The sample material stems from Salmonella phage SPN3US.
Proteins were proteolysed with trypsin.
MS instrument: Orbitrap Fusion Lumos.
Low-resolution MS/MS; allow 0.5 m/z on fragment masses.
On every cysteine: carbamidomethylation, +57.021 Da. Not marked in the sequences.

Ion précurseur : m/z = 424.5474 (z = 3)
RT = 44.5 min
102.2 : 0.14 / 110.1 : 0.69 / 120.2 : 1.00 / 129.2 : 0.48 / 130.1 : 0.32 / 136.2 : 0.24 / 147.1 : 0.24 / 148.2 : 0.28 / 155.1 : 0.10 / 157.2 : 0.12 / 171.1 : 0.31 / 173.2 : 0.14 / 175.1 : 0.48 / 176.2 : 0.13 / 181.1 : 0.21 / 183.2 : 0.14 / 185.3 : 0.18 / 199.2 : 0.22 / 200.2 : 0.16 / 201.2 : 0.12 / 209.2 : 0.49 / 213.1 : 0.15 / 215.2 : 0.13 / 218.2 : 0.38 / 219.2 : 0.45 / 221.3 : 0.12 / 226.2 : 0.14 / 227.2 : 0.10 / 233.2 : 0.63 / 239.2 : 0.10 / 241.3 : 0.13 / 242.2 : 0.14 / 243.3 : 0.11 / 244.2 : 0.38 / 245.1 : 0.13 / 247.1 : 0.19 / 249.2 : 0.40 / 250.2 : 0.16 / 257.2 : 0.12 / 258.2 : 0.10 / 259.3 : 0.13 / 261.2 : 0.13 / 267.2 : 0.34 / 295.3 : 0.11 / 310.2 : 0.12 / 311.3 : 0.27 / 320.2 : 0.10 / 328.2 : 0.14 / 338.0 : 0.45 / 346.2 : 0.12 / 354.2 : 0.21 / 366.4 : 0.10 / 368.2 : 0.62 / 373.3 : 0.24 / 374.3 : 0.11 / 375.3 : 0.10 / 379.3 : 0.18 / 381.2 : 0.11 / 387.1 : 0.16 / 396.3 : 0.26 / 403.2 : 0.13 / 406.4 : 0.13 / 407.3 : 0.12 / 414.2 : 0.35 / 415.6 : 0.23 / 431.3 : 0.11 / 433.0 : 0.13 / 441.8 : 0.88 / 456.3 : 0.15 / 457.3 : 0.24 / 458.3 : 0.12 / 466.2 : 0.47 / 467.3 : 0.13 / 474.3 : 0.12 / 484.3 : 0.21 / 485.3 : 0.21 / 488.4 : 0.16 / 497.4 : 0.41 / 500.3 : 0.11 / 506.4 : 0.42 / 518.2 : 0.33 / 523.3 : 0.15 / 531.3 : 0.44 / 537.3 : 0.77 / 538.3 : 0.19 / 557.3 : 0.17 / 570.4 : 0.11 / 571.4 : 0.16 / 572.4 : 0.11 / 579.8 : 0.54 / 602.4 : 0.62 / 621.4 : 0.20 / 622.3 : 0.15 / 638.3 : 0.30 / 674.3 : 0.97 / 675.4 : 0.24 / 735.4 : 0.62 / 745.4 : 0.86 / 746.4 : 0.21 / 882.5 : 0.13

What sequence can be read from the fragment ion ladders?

The precursor m/z of 424.5474 at charge 3+ translates to a neutral mass of 1270.620 Da.

Start at 19.018 (water plus a proton) and follow the y series from the C-terminus:
y1 175.1: +156.1 = R
y3 379.3: +204.2 = tentatively F + G, or G + M(+15.99), order unknown
y4 466.2: +86.9 = S
y5 537.3: +71.1 = A
y6 674.3: +137.0 = H
y7 745.4: +71.1 = A
y8 882.5: +137.1 = H
From the final y ion to the full peptide (MH+): 389.1 = an unresolved gap

b series, reading in from the N-terminus, initial value a proton (1.007):
b2 261.2: +260.2 = tentatively E + M, or F + L/I, or L/I + M(+15.99), or P + Y, order unknown
b? 735.4: +474.2 = an unresolved gap

Joining the ladders at b 261.2 and y 882.5: 128.9 = E

Together the steps give <gap 260.2>EHAHAS<gap 204.2>R, with each open stretch written as its mass.

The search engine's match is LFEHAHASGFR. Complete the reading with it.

LF accounts for the 260.2 gap (calc. 260.152).
GF accounts for the 204.2 gap (calc. 204.090).
Whole peptide: calculated 1270.621 Da, measured 1270.620.

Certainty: 0.99
Fragment matches: 175.1 -> y1; 379.3 -> y3; 466.2 -> y4; 537.3 -> y5; 674.3 -> y6; 745.4 -> y7; 373.3 -> y7²⁺; 249.2 -> y7³⁺; 882.5 -> y8; 441.8 -> y8²⁺; 506.4 -> y9²⁺; 579.8 -> y10²⁺; 261.2 -> b2; 735.4 -> b6; 368.2 -> b6²⁺; 233.2 -> a2; 338.0 -> y6²⁺ or y9³⁺; 110.1 -> H immonium; 120.2 -> F immonium; 467.3 -> y4 13C; 538.3 -> y5 13C; 675.4 -> y6 13C; 746.4 -> y7 13C